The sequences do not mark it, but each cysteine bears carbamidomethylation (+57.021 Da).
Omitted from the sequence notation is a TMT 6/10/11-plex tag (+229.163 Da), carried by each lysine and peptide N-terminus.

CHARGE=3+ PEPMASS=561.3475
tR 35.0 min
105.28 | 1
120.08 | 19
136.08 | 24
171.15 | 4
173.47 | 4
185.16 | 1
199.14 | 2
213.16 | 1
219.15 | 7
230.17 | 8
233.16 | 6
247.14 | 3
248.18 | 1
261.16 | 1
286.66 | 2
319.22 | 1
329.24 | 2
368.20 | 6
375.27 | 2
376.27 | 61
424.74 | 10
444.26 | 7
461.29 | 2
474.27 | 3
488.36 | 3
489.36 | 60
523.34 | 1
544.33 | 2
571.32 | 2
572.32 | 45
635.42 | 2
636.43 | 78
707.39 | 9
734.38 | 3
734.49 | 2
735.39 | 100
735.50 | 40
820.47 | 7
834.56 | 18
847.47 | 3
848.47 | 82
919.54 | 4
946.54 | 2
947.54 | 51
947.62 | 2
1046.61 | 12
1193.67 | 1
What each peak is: {"imm F": 120.08, "imm Y": 136.08, "int. VV-CO": 171.15, "int. LV-CO": 185.16, "int. VV": 199.14, "int. LV": 213.16, "int. VF-CO": 219.15, "cleaved tag": 230.17, "int. FL-CO": 233.16, "int. VF": 247.14, "int. FL": 261.16, "b1": 329.24, "y1": 376.27, "b2": 444.26, "y2": 489.36, "a3": 544.33, "b3": 572.32, "y3": 636.43, "a4": 707.39, "b4": 735.39, "y4": 735.50, "a5": 820.47, "y5": 834.56, "b5": 848.47, "a6": 919.54, "b6": 947.54, "b7": 1046.61, "b8": 1193.67}
Candidate: VDQYLVVFLK
Match confidence: confident
Elemental formula: C76[13C]8H134N14[15N]2O19
Monoisotopic mass: 1681.0220 Da
Precursor mass error: -0.8 ppm
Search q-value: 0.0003
Source protein: Autophagy-related protein 3 (CTHT_0011910, G0S107)
Residues the ladder does not order: none

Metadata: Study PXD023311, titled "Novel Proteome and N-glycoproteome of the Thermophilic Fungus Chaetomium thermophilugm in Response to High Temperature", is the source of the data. The sample comes from Thermochaetoides thermophila. Sample details: strain: CGMCC 3.17990; material: mycelium; medium: CCM medium; time: 3 days growth; temperature: 30, 50 and 55 °C mixed in one TMT set; fraction: 7. The protein sample was treated with trypsin for digestion. How were the spectra acquired? On Q Exactive Plus, using HCD.